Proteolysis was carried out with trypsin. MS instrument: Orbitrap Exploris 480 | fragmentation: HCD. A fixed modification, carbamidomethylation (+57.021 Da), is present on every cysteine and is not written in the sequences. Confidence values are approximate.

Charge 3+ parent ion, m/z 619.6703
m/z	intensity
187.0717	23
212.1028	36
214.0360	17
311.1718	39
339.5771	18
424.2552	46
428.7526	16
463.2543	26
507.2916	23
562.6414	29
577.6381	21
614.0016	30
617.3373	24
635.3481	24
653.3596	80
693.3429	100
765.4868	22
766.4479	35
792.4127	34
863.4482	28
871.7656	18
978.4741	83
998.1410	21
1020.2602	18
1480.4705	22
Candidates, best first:
- PNVLTQILDAVTETNTK (confident)
Modifications: none
Calculated monoisotopic mass: 1855.9891 Da
Precursor mass error: -0.0 ppm
Explained intensity: 73%
Backbone bonds with an ion: 10 of 16
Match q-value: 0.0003
Measured neutral mass: 1855.989 Da
Order not fixed by the main ion series: P1-N2, T5-Q6, T12-E13, T14-K17
Explained peaks:
187.0717	internal-DA
212.1028	b2
311.1718	b3
424.2552	b4
463.2543	y4
507.2916	b5-H2O
614.0016	precursor-NH3+++
635.3481	b6-H2O
653.3596	b6
693.3429	y6
766.4479	b7
792.4127	y7
863.4482	y8
978.4741	y9